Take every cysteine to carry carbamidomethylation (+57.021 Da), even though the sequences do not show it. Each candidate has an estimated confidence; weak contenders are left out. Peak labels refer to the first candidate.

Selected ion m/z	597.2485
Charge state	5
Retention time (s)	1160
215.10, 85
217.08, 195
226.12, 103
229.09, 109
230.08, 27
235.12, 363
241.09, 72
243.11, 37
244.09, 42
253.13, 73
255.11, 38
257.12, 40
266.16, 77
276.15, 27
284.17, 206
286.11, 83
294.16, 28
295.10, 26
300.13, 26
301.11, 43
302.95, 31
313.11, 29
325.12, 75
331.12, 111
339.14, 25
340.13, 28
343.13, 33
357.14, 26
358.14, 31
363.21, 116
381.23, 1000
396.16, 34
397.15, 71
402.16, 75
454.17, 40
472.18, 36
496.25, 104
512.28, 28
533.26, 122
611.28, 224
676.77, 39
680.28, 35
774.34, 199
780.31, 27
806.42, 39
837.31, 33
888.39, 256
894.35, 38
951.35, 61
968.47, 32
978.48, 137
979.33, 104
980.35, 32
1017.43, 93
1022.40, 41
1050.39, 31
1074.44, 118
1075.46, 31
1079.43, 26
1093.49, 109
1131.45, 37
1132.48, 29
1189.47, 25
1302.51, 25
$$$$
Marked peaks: 284.17 -> y2 +HK, 381.23 -> y3 +P, 496.25 -> y4 +D, 611.28 -> y5 +D, 774.34 -> y6 +Y, 888.39 -> y7 +N, 1017.43 -> y8 +E, 680.28 -> y14++, 217.08 -> b2 +TD, 331.12 -> b3 +N, 402.16 -> b4 +A, 676.77 -> b17++, 266.16 -> y2-H2O, 363.21 -> y3-H2O, 313.11 -> b3-H2O, 1050.39 -> b12-NH3, 229.09 -> GGGG internal, 230.08 -> DN internal, 235.12 -> PH internal, 243.11 -> NAG internal, 244.09 -> DQ internal, 257.12 -> GAGA internal, 301.11 -> DNA internal, 358.14 -> DNAG internal
Proposed peptides: {"TDNAGDQHGGGGGGGGGAGAAGGGGGGENYDDPHK via the M+1 peak": "90%"}
Theoretical neutral mass: 2980.1953 Da
Matched intensity: 63%
Protein match: Heterogeneous nuclear ribonucleoprotein L (HNRNPL, P14866)
Protein positions: 63-97
Protein's organism: Homo sapiens
Stretches of unproven order: T1-D2, G5-G17, A18-A21, H34-K35

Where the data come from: Organism(s): Homo sapiens. Recorded for this sample: material: cell line; strain: CAOV3. Protease for the digest: trypsin. Precursors were fragmented using HCD.